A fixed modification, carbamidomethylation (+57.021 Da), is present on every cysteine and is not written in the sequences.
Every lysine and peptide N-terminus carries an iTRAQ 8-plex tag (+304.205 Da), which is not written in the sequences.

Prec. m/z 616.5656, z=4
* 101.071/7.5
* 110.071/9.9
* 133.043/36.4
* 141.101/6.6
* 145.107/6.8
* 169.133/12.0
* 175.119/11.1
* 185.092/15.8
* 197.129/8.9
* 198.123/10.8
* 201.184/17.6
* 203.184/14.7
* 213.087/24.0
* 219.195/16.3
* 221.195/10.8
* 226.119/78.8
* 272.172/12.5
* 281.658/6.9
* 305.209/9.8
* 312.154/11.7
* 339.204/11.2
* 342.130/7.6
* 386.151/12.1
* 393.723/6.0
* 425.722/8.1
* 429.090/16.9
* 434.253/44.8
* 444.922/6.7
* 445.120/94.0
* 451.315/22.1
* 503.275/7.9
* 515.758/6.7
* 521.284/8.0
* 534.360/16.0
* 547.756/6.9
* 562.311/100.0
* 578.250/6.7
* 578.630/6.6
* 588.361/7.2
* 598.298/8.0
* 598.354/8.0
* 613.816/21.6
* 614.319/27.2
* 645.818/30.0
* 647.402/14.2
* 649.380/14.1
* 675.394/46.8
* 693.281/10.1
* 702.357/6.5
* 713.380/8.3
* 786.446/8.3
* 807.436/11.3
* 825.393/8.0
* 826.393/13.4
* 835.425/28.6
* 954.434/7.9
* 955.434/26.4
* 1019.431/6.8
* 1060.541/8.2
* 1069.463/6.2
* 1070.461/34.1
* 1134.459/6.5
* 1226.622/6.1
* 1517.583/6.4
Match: EQICPQIPVDEHDM(+15.99)K
P(correct): 0.99
Other contenders: none in contention
Mods: oxidation on M14
Share of listed intensity explained: 51%
Backbone bonds with an ion: 11 of 14
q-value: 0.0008
Observed mass: 2462.233 Da
Order not fixed by the main ion series: P5-Q6, P8-V9, D10-E11
Identified fragments: Q immonium 101.071, H immonium 110.071, C(cam) immonium 133.043, whole tag 305.209, int(PVD) 312.154, int(PQI) 339.204, int(CPQ) 386.151, y4-CH4SO++ 393.723, y4++ 425.722, b1 434.253, y1 451.315, y6-CH4SO++ 515.758, y2-CH4SO 534.360, y6++ 547.756, b2 562.311, int(PVDEH) 578.250, y2 598.354, y8-CH4SO++ 613.816, y8-CH4SO++ 13C 614.319, y8++ 645.818, a3 647.402, y3-CH4SO 649.380, b3 675.394, int(PVDEHD) 693.281, y9++ 702.357, y3 713.380, y4-CH4SO 786.446, a4 807.436, b4 835.425, b6 1060.541, y8-CH4SO 1226.622

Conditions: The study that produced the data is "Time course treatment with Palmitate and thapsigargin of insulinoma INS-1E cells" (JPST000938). This one is from Rattus rattus. Recorded for this sample: material: INS-1E insulinoma cells; strain: INS-1E. Digestion protease: trypsin. Which instrument and fragmentation? LTQ Orbitrap Velos and HCD.